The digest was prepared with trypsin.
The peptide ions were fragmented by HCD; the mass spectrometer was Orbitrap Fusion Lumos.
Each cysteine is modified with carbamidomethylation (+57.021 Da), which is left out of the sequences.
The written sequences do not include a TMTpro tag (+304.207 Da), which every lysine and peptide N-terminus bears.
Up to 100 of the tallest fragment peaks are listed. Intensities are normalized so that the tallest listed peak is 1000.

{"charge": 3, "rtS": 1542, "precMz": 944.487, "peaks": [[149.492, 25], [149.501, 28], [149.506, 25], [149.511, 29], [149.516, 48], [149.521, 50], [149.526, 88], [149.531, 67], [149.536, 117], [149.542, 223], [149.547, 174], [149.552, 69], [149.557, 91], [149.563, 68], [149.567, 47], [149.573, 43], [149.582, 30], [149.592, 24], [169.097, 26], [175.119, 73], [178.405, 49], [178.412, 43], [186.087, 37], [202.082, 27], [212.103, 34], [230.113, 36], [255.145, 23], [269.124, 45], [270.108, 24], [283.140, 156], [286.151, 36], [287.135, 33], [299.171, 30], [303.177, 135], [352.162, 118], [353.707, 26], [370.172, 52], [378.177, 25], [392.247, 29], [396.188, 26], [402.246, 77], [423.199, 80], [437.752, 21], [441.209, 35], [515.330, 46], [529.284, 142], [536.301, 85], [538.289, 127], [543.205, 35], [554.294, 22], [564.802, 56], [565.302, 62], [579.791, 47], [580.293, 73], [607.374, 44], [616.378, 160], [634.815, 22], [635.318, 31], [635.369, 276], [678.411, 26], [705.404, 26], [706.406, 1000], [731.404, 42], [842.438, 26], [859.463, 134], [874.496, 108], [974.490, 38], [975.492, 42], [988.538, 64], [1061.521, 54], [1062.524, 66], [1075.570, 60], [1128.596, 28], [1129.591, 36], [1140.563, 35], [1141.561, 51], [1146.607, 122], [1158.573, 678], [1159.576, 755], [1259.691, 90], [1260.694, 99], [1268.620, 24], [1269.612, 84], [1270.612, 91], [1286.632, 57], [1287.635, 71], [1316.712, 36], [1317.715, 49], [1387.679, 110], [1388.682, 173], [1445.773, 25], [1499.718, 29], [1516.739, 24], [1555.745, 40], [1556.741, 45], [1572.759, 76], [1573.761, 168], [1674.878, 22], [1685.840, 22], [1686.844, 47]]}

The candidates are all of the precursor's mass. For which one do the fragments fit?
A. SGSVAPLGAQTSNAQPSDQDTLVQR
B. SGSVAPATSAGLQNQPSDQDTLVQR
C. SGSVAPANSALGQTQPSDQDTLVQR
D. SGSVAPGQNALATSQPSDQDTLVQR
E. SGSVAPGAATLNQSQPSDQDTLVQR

C, that is, SGSVAPANSALGQTQPSDQDTLVQR. Matched b and y fragment ions: 16 for A, 17 for B, 25 for C, 17 for D and 16 for E.

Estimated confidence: 99%
Peak identities: b5 = 706.41, y10 iso1 = 1159.58, y10 = 1158.57, b4 = 635.37, y12 iso1 = 1388.68, y5 = 616.38, int. PAN = 283.14, y2 = 303.18, y7 = 859.46, b10 = 1146.61, y12 = 1387.68, b7 = 874.50, b11 iso1 = 1260.69, y11-17 iso1 = 1270.61, b11 = 1259.69, b3 = 536.30, y11-17 = 1269.61, y3 = 402.25, y14 = 1572.76, y1 = 175.12, y11 iso1 = 1287.64, y9 iso1 = 1062.52, b8 = 988.54, b9 = 1075.57, y11 = 1286.63, y9 = 1061.52, int. PANS = 370.17, b12 iso1 = 1317.72, y10^2 = 579.79, y4 = 515.33, int. GQT-18 = 269.12, y14-17 iso1 = 1556.74, a4 = 607.37, y8 iso1 = 975.49, y6 = 731.40, y14-17 = 1555.75, y8 = 974.49, int. AN = 186.09, b10-18 iso1 = 1129.59, b12 = 1316.71, int. QT = 230.11, y2-17 = 286.15, int. PSDQD = 543.21, y10-18 = 1140.56, int. PANSA = 441.21, int. QT-18 = 212.10, int. GQT = 287.14, y11-18^2 iso1 = 635.32, int. LGQ = 299.17, b1 = 392.25, b10-18 = 1128.60, int. NS = 202.08, y7-17 = 842.44, a5 = 678.41, int. AP = 169.10, y11-18 = 1268.62, int. PANSAL = 554.29, y15 = 1685.84, y11-18^2 = 634.82